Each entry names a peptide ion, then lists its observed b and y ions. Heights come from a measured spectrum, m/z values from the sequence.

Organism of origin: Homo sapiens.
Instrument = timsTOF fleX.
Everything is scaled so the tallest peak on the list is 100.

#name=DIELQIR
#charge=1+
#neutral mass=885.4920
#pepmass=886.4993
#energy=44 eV
358.1609/23 b3
471.2449/22 b4
529.3456/100 y4
599.3035/8 b5
712.3876/31 b6
771.4723/46 y6
END

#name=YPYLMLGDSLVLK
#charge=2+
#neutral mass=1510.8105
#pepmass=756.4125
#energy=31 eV
424.1867/62 b3
537.2708/24 b4
559.3813/65 y5
668.3112/46 b5
731.4298/40 y7
781.3953/100 b6
844.5139/32 y8
975.5543/52 y9
1040.4757/13 b9
1088.6384/34 y10
1251.7018/45 y11
1252.6282/53 b11
1348.7545/42 y12
END

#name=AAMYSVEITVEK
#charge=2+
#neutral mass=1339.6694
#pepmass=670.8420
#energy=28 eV
274.1220/100 b3
437.1853/34 b4
476.2715/58 y4
524.2173/80 b5
589.3555/75 y5
623.2858/51 b6
718.3981/49 y6
817.4666/63 y7
904.4986/64 y8
1067.5619/57 y9
1269.6395/20 y11
END

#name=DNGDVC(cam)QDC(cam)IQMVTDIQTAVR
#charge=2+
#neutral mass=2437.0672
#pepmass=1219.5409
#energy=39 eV
446.2722/16 y4
501.1940/26 b5
574.3307/90 y5
789.2832/54 b7
903.4894/54 y8
1002.5579/41 y9
1064.3408/70 b9
1177.4248/100 b10
1535.5923/11 b13
END

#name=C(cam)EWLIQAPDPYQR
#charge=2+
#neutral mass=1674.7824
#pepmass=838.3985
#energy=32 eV
290.0805/73 b2
303.1775/80 y2
476.1598/39 b3
563.2936/77 y4
589.2439/83 b4
678.3206/64 y5
702.3279/76 b5
775.3734/97 y6
830.3865/69 b6
846.4105/100 y7
901.4236/72 b7
974.4690/65 y8
1087.5531/51 y9
1113.5034/79 b9
1200.6372/80 y10
1210.5562/63 b10
END

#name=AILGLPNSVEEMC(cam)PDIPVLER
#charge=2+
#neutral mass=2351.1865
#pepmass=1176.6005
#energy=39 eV
417.2456/90 y3
468.3181/100 b5
613.3668/35 y5
841.4778/68 y7
865.5142/64 b9
938.5306/57 y8
END

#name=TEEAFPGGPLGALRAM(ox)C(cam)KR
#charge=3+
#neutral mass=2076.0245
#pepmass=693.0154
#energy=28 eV
419.2127/100 y6^2
475.7548/76 y7^2
675.2985/24 b6
681.3171/72 y5
837.4182/70 y6
950.5023/36 y7
999.4782/41 b10
1127.5367/60 b12
END

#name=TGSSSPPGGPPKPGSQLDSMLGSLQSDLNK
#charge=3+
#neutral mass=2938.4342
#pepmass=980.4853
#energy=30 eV
420.1725/28 b5
704.3574/23 y6
817.4414/50 y7
904.4734/18 y8
933.4385/63 b20^2
961.4949/30 y9
989.9806/57 b21^2
1018.4913/76 b22^2
1050.5215/47 b12
1074.5790/30 y10
1182.5786/100 b25^2
1260.6417/35 y25^2
END

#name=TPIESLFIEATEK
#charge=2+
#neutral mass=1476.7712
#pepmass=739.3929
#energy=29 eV
312.1918/72 b3
441.2344/100 b4
448.2402/89 y4
577.2828/58 y5
641.3505/43 b6
690.3668/53 y6
788.4189/92 b7
837.4352/15 y7
1037.5514/76 y9
1166.5940/55 y10
1376.7308/49 y12
END

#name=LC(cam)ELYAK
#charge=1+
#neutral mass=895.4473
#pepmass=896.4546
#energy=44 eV
274.1220/96 b2
381.2133/100 y3
403.1646/77 b3
494.2973/96 y4
516.2487/67 b4
623.3399/90 y5
679.3120/93 b5
750.3491/86 b6
783.3705/93 y6
END